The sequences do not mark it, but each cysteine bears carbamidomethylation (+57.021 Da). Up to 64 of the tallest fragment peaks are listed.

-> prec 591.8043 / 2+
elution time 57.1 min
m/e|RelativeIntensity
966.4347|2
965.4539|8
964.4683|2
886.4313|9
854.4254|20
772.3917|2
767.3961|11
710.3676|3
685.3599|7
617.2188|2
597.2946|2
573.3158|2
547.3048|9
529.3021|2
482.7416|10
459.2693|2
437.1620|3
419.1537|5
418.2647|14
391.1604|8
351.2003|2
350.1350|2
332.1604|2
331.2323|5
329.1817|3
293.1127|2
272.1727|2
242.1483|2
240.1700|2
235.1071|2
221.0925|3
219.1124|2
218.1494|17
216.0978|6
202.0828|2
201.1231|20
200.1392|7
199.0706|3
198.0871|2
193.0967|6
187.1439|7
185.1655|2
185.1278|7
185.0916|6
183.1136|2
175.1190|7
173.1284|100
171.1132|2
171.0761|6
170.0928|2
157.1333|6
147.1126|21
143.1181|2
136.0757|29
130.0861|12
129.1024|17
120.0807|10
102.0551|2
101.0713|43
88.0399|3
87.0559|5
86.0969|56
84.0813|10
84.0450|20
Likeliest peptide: SLQSGYESLAK
Estimated confidence: weak
Next best: SLQSGYESIAK, weak
The sequence fits with Ile and with Leu.
Annotated peaks for the leading candidate:
- 147.1126: y1
- 218.1494: y2
- 331.2323: y3
- 418.2647: y4
- 547.3048: y5
- 710.3676: y6
- 767.3961: y7
- 854.4254: y8
- 201.1231: b2
- 329.1817: b3
- 965.4539: b9
- 129.1024: y1-H2O
- 130.0861: y1-NH3
- 200.1392: y2-H2O
- 529.3021: y5-H2O
- 964.4683: y9-H2O
- 482.7416: y9-H2O++
- 183.1136: b2-H2O
- 173.1284: a2
- 157.1333: int(LA-CO)
- 185.1278: int(LA)
- 193.0967: int(GY-CO)
- 198.0871: int(QS-H2O)
- 216.0978: int(QS)
- 221.0925: int(GY)
- 242.1483: int(LQ)
- 293.1127: int(YE)
- 350.1350: int(GYE)
- 84.0450: imm(E-H2O)
- 84.0813: imm(K-NH3)
- 86.0969: imm(L/I)
- 101.0713: imm(Q)
- 102.0551: imm(E)
- 136.0757: imm(Y)

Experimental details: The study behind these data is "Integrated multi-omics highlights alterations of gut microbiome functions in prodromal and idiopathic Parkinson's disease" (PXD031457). Recorded for this sample: organism: human gut metagenome; material: feces; clinical group: idiopathic REM sleep behaviour disorder. The protein sample was treated with trypsin for digestion. Analysis was carried out on Q Exactive HF.